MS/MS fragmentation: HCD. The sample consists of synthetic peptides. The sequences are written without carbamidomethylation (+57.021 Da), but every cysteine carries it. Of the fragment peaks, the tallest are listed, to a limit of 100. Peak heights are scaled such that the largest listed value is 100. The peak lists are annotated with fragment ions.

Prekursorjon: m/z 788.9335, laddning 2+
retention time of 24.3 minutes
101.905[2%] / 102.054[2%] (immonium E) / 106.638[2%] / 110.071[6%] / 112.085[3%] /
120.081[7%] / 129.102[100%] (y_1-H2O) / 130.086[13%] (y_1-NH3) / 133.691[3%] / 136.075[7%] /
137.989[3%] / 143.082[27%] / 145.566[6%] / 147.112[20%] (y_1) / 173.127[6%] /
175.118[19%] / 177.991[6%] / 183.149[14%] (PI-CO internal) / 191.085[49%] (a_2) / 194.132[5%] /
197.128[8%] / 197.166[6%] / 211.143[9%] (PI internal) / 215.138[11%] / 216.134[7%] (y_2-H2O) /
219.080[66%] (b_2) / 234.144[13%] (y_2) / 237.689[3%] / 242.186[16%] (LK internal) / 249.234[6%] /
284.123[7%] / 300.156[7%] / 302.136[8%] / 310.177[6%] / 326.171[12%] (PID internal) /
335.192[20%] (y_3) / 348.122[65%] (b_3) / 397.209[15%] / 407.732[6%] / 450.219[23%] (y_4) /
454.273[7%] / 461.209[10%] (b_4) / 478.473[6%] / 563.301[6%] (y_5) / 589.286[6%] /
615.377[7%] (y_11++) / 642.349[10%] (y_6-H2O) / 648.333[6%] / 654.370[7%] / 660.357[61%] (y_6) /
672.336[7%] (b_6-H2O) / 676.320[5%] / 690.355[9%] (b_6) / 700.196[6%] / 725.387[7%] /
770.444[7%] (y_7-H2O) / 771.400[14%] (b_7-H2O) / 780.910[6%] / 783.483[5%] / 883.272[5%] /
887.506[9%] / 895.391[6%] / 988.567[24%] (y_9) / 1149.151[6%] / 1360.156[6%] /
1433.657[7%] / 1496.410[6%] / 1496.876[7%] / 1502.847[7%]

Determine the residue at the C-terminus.
Lysine [K].

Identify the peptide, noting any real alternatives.
SMELKTVKPIDTSK, probability 99%

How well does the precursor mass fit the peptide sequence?
Expected m/z 788.9344; deviation -1.1 ppm.

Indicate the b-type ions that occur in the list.
b2, b3, b4 and b6.

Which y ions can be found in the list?
y1, y2, y3, y4, y5, y6, y9 and y11.

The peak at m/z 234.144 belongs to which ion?
What appears at m/z 234.144 is y_2, namely the last 2 residues (SK), charge 1+.